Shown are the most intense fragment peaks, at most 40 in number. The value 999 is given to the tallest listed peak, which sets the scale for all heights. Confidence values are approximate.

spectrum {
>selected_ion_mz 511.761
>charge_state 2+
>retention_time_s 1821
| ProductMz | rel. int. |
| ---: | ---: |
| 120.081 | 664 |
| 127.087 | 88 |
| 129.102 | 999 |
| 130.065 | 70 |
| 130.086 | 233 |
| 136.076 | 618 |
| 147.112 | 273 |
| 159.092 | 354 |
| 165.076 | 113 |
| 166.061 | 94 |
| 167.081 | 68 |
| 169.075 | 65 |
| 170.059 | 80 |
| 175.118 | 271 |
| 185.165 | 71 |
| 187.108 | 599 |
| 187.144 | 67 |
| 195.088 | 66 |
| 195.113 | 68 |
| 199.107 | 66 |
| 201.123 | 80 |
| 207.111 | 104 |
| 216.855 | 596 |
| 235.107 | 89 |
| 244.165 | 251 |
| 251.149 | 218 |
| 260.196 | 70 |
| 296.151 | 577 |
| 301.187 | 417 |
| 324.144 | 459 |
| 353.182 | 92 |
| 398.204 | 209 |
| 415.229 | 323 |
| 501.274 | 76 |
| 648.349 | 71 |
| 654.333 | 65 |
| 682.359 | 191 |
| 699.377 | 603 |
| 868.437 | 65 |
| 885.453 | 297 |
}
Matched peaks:
147.112 y1
244.165 y2
301.187 y3
415.229 y4
699.377 y8
885.453 y9
324.144 b2
129.102 y1-H2O
130.086 y1-NH3
398.204 y4-NH3
868.437 y9-NH3
296.151 a2
159.092 Imm-W
Proposed peptides:
1. HWGGGINGPK - high, 99%
Molecular formula: C46H67N15O12; Matched intensity: 52%; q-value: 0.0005; Observed mass: 1021.507 Da; Stretches of unproven order: G3-I6

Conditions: The sample was digested using trypsin. MS2 spectra: HCD, acquired on Q Exactive.